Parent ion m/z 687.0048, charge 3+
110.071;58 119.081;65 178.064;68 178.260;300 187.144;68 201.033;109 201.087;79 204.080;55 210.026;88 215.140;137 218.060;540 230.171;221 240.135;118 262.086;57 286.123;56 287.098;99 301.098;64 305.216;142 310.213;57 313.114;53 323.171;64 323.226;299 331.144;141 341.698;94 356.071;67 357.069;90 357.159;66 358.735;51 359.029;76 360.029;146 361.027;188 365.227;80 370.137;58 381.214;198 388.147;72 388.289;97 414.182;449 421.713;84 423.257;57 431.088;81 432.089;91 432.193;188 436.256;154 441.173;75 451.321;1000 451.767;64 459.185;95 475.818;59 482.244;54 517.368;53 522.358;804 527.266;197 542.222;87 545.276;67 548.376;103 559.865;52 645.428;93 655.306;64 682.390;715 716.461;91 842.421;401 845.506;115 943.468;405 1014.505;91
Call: GC[Carbamidomethyl]ITIIGGGDTATC[Carbamidomethyl]C[Carbamidomethyl]AK[TMTpro] (prob. 0.99)
Modifications: carbamidomethylation on C2, carbamidomethylation on C14, carbamidomethylation on C15 and a TMTpro tag on K17 | Molecular formula: C77[13C]7H144N22[15N]2O29S3 | Theoretical neutral mass: 2057.9869 Da | Matched intensity: 57% | Bonds covered: 10 of 16 | From protein: Phosphoglycerate kinase 1 (Pgk1, P09411) | Position in protein: 366-382 | Species: Mus musculus | Measured neutral mass: 2057.993 Da
Ions assigned: 451.321 -> y1; 522.358 -> y2; 682.390 -> y3; 341.698 -> y3²⁺; 842.421 -> y4; 421.713 -> y4²⁺; 943.468 -> y5; 1014.505 -> y6; 218.060 -> b2; 331.144 -> b3; 432.193 -> b4; 545.276 -> b5; 414.182 -> b4-H2O; 527.266 -> b5-H2O; 187.144 -> internal IT-CO; 215.140 -> internal IT; 262.086 -> internal TC[Carbamidomethyl]; 287.098 -> internal GGGD; 305.216 -> intact tag

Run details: Taxon: Mus musculus. Recorded for this sample: material: heart. The protease here was trypsin. Spectra were recorded on Orbitrap Fusion Lumos using HCD fragmentation.